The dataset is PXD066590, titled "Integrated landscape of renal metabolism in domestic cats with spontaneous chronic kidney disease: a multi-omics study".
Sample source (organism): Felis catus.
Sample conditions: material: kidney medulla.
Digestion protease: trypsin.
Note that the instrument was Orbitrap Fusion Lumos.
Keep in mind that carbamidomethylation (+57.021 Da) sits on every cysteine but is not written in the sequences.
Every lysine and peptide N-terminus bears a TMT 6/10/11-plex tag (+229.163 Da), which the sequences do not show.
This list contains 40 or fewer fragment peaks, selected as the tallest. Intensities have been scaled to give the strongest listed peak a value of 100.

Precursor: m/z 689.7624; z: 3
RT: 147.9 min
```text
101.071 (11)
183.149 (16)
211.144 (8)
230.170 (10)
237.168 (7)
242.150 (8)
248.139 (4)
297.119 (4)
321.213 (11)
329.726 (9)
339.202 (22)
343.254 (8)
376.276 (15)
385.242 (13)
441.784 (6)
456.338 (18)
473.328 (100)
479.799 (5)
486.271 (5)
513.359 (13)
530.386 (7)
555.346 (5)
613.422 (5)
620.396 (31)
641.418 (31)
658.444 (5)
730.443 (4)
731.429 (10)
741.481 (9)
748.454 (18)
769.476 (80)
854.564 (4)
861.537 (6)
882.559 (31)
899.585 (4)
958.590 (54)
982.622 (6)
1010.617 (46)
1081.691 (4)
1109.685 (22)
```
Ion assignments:
ion	m/z
y1 +K	376.276
y2 +P	473.328
y2++	237.168
y3 +F	620.396
y4 +Q	748.454
y5 +I	861.537
y6 +P	958.590
y6++	479.799
b1 +L	343.254
b2 +L	456.338
b3 +G	513.359
b4 +Q	641.418
b5 +Q	769.476
b6 +I	882.559
b7 +Q	1010.617
b8 +V	1109.685
y4-H2O	730.443
y4-NH3	731.429
a4	613.422
a5	741.481
a6	854.564
a7	982.622
a8	1081.691
int. PI-CO	183.149
int. PI	211.144
int. QI	242.150
int. PIQ	339.202
int. PIQF	486.271
imm Q	101.071
intact tag	230.170
Rank 1: LLGQQIQVPIQFPK (near certain, 99%)
Formula: C92[13C]8H165N21[15N]2O23 | Monoisotopic mass: 2066.2658 Da | Cleavages seen: 13 of 13 | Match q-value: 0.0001 | Taxon: Felis catus | Measured neutral mass: 2066.265 Da | Stretches of unproven order: none